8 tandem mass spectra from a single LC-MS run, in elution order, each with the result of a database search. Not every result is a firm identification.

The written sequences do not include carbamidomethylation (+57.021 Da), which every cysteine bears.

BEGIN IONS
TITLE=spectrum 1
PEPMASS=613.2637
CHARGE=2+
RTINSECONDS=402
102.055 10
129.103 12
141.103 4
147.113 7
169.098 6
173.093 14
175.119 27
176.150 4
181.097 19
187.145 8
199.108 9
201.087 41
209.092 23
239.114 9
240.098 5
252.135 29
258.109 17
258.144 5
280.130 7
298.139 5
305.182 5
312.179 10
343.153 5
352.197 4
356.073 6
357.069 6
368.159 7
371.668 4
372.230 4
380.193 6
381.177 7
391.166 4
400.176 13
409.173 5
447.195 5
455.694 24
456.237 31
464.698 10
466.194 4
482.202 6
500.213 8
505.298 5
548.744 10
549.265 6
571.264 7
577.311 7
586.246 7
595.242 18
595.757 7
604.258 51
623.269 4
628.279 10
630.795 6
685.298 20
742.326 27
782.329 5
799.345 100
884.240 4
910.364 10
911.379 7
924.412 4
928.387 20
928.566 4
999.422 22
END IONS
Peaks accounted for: 102.055 a1, 141.103 internal PA-CO, 169.098 internal PA, 173.093 internal AE-CO, 175.119 y1, 199.108 a2, 201.087 internal AE, 209.092 b2-H2O, 240.098 internal AEG-H2O, 258.109 internal AEG, 280.130 b3-H2O, 298.139 b3, 312.179 y2, 343.153 y7(2+), 371.668 y8(2+), 391.166 y9-H2O(2+), 400.176 y9(2+), 409.173 b4-H2O, 455.694 y10-H2O(2+), 456.237 y4, 464.698 y10(2+), 466.194 b5-H2O, 500.213 y11(2+), 548.744 y12(2+), 571.264 y5, 604.258 prec-H2O(2+), 628.279 y6, 685.298 y7, 742.326 y8, 782.329 y9-NH3, 799.345 y9, 910.364 y10-H2O, 928.387 y10, 999.422 y11
Best candidate: EPAEGGGGDGSHR
Probability correct: 99%

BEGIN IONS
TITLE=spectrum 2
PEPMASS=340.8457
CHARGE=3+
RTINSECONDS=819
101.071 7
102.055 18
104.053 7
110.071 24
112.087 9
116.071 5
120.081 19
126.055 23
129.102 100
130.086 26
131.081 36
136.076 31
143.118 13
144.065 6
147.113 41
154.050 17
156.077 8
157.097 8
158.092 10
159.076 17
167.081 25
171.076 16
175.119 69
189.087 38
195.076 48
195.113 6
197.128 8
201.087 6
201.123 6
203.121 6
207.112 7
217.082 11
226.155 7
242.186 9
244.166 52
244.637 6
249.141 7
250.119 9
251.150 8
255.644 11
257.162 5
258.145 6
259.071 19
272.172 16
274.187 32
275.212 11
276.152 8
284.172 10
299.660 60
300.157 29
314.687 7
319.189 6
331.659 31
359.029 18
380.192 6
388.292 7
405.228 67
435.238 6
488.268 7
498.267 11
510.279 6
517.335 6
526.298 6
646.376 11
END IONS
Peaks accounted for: 102.055 E immonium, 129.102 y1-H2O, 130.086 y1-NH3, 147.113 y1, 189.087 a2, 217.082 b2, 314.687 y5-H2O(2+), 388.292 y3, 517.335 y4, 646.376 y5
Best candidate: SESAEELKK
Probability correct: 90%

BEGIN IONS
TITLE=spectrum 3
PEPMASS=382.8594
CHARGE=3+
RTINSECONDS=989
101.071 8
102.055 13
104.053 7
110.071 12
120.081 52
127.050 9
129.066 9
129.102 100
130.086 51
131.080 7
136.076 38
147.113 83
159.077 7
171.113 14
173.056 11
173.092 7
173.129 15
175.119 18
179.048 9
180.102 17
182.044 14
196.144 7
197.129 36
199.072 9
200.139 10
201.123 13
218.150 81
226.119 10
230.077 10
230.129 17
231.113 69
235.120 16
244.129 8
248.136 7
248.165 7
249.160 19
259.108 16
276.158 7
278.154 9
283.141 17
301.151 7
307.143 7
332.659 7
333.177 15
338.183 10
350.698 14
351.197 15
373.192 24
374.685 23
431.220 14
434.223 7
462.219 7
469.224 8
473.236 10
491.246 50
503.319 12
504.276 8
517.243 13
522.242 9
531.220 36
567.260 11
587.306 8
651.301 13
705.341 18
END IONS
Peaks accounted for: 102.055 E immonium, 129.102 y1-H2O, 130.086 y1-NH3, 147.113 y1, 171.113 b2, 200.139 y2-H2O, 201.123 y2-NH3, 218.150 y2, 230.077 internal GDG, 431.220 y8(2+), 462.219 y4, 517.243 y10(2+), 705.341 y6
Best candidate: LGDGVDKDEAK
Probability correct: 99%

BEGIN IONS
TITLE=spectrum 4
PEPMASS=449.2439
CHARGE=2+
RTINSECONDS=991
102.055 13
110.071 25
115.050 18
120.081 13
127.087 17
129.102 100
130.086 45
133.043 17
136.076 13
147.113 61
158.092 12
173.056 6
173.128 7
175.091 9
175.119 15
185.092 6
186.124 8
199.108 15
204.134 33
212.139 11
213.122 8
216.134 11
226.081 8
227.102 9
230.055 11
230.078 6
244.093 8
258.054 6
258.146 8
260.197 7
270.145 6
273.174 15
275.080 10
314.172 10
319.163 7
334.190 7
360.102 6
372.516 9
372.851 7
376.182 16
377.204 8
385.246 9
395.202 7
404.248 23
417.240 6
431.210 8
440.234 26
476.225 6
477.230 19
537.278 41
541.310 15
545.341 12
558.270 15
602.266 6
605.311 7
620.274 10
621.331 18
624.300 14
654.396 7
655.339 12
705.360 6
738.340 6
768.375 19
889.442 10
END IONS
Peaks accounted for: 102.055 a1, 110.071 H immonium, 129.102 y1-H2O, 130.086 y1-NH3, 147.113 y1, 226.081 b2-H2O, 244.093 b2, 258.146 internal SGI, 260.197 y2, 395.202 internal LHSG, 404.248 y4, 440.234 prec-H2O(2+), 476.225 b4-H2O, 541.310 y5, 620.274 b6-H2O, 654.396 y6
Best candidate: ENLHSGIK
Probability correct: 99%
Likely interfering peptide: CNFTGDGK (2+, m/z 449.69): 204.134 y2, 275.080 b2, 319.163 y3, 376.182 y4, 477.230 y5, 624.300 y6, 738.340 y7

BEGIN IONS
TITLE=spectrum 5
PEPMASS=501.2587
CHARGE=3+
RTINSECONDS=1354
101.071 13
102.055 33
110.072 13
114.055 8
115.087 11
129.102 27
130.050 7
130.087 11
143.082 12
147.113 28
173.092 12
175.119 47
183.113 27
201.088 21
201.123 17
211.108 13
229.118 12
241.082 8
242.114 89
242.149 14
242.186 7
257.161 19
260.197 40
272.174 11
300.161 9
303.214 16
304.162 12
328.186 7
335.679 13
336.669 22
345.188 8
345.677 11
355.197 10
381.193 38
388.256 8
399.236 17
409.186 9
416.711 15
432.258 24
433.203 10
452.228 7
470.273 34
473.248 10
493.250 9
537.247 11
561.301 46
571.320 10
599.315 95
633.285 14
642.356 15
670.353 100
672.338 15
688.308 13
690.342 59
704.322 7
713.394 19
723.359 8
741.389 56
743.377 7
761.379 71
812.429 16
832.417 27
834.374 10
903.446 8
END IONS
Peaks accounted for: 129.102 y1-H2O, 130.087 y1-NH3, 147.113 y1, 201.123 y2-NH3, 300.161 y5(2+), 335.679 y6(2+), 561.301 b5, 599.315 y5, 670.353 y6, 832.417 b8, 903.446 b9
Best candidate: YNLIGDVGAFYAAK
Probability correct: 25%
Alternative assignments: AEEERGRLEGDLK [15%]
Another sequence also explains some of the peaks.

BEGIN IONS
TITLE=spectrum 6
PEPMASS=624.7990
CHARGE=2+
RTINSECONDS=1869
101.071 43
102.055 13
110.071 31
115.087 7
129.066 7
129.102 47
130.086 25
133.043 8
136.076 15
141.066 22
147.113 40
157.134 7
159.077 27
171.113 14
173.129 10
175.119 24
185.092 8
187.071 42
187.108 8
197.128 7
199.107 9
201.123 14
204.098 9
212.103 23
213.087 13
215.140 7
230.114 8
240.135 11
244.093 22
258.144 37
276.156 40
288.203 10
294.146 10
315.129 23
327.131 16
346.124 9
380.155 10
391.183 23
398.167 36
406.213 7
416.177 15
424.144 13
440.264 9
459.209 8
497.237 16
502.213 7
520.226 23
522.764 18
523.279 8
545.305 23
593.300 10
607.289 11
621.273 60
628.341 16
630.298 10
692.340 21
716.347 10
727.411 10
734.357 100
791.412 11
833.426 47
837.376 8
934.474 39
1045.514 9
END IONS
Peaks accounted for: 101.071 Q immonium, 102.055 E immonium, 129.102 y1-H2O, 130.086 y1-NH3, 147.113 y1, 159.077 a2, 173.129 internal TV-CO, 187.071 b2, 197.128 internal LT-H2O, 201.123 internal TV, 212.103 internal QT-H2O, 215.140 internal LT, 230.114 internal QT, 244.093 internal DQ, 258.144 y2-H2O, 276.156 y2, 315.129 b3, 346.124 internal TED, 391.183 y3, 398.167 b4-H2O, 416.177 b4, 459.209 internal LTED, 497.237 b5-H2O, 502.213 y4-H2O, 520.226 y4, 522.764 y9-H2O(2+), 621.273 y5, 716.347 y6-H2O, 734.357 y6, 833.426 y7, 934.474 y8, 1045.514 y9-NH3
Best candidate: ADQTVLTEDEK
Probability correct: 99%

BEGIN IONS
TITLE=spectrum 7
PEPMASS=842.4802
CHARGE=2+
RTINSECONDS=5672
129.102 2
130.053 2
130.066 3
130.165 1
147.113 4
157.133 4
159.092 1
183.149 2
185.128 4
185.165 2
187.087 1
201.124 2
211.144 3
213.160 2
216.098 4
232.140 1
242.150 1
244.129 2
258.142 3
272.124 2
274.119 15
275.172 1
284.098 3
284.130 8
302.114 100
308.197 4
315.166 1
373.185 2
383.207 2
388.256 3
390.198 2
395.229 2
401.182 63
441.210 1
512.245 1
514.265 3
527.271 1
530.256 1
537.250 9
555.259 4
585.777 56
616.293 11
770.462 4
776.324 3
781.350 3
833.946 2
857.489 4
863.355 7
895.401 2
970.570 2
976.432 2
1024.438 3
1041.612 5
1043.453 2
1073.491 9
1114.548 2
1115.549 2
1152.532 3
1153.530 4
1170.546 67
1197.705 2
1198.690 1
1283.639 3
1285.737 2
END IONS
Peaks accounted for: 129.102 y1-H2O, 147.113 y1, 157.133 a2, 159.092 W immonium, 185.128 b2, 258.142 y2-NH3, 275.172 y2, 388.256 y3, 770.462 y6, 857.489 y7, 970.570 y8, 1041.612 y9, 1197.705 y11
Best candidate: AISQSGVALSPWVIQK
Probability correct: 90%
Likely interfering peptide: DWVIPPISCPENEK (2+, m/z 842.41): 302.114 b2, 390.198 y3, 401.182 b3, 514.265 b4, 616.293 y5, 776.324 y6, 863.355 y7, 1073.491 y9, 1170.546 y10, 1283.639 y11

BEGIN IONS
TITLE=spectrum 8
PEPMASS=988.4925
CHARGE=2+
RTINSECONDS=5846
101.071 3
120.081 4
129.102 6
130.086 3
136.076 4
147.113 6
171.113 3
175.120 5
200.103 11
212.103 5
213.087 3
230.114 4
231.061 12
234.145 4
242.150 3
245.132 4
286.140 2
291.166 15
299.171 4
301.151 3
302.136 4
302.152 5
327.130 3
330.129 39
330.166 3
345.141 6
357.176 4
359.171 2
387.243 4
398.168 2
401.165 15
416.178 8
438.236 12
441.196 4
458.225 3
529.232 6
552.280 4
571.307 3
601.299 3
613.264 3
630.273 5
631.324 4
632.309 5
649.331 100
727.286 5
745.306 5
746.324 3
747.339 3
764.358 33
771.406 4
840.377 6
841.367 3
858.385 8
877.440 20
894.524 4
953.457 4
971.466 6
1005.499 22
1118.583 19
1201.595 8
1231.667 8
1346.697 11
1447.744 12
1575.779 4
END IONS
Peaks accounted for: 101.071 Q immonium, 120.081 F immonium, 129.102 y1-H2O, 130.086 y1-NH3, 147.113 y1, 171.113 internal VA, 200.103 internal AQ, 212.103 internal PN, 213.087 internal DP, 230.114 internal QT, 231.061 b2, 234.145 y2, 242.150 internal LQ, 286.140 internal DVA, 291.166 y3, 299.171 internal VAQ, 301.151 internal AQT, 302.136 a3, 327.130 internal DPN, 330.129 b3, 330.166 internal TDL, 345.141 internal QTD, 357.176 internal QID, 359.171 internal PNF, 401.165 b4, 416.178 internal AQTD, 438.236 y4, 458.225 internal QTDL, 552.280 y5, 630.273 b6, 631.324 y6-H2O, 632.309 y6-NH3, 649.331 y6, 727.286 b7-H2O, 745.306 b7, 764.358 y7, 840.377 b8-H2O, 858.385 b8, 877.440 y8, 953.457 b9-H2O, 971.466 b9, 1005.499 y9, 1118.583 y10, 1231.667 y11, 1346.697 y12, 1447.744 y13
Best candidate: DDVAQTDLLQIDPNFGSK
Probability correct: 90%

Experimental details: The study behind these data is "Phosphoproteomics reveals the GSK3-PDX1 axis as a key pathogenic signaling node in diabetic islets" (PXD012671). The study covers Homo sapiens and Mus musculus. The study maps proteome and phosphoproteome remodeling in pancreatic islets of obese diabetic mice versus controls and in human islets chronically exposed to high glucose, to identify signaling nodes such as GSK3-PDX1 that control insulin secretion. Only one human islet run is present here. Experimental condition: material: pancreatic islets. Proteins were subjected to digestion with trypsin. MS/MS on Q Exactive, fragmentation by HCD.